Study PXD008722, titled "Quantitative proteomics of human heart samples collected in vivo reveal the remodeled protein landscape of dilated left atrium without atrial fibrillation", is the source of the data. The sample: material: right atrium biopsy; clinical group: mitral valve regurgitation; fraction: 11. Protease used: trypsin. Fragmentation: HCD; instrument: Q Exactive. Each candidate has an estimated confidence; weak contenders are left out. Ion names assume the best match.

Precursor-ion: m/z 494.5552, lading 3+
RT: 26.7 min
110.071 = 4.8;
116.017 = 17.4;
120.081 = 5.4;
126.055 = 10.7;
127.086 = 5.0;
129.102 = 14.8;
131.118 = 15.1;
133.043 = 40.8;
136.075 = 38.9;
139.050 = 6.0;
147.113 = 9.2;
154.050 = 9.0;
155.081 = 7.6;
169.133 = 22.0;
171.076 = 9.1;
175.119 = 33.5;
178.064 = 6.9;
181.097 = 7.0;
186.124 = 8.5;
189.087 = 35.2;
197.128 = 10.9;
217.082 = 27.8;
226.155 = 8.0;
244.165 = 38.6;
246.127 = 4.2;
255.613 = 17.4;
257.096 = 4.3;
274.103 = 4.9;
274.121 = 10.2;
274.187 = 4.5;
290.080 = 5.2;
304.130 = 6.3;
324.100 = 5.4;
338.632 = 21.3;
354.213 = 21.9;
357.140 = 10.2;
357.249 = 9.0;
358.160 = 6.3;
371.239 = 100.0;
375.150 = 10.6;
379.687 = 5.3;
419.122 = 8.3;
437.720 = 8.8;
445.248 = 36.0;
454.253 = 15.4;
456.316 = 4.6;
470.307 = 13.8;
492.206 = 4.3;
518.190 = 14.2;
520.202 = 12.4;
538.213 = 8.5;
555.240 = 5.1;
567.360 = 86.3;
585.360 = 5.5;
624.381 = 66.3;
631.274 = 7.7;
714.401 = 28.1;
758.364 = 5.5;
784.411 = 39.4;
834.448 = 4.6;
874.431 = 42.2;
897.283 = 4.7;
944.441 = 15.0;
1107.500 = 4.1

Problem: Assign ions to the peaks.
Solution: 175.119 [y1 +R], 274.187 [y2 +V], 371.239 [y3 +P], 186.124 [y3^2], 470.307 [y4 +V], 567.360 [y5 +P], 624.381 [y6 +G], 784.411 [y7 +C(+57.02)], 944.441 [y8 +C(+57.02)], 1107.500 [y9 +Y], 217.082 [b2 +SE], 274.103 [b3 +G], 375.150 [b4 +T], 538.213 [b5 +Y], 354.213 [y3-NH3], 357.140 [b4-H2O], 520.202 [b5-H2O], 897.283 [b8-H2O], 189.087 [a2], 127.086 [int GP-CO], 155.081 [int GP], 169.133 [int PV-CO], 197.128 [int PV], 324.100 [int YC(+57.02)], 133.043 [imm C(cam)], 136.075 [imm Y]

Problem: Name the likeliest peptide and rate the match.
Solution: SEGTYC(+57.02)C(+57.02)GPVPVR - 0.99

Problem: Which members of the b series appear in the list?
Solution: b2, b3, b4 and b5.

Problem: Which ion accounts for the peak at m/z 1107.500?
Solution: Assignment for m/z 1107.500: y9, i.e. the last 9 residues (YCCGPVPVR), charge 1+.

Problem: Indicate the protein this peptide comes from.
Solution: Protein-glutamine gamma-glutamyltransferase 2 (TGM2, P21980), residues 365 to 377.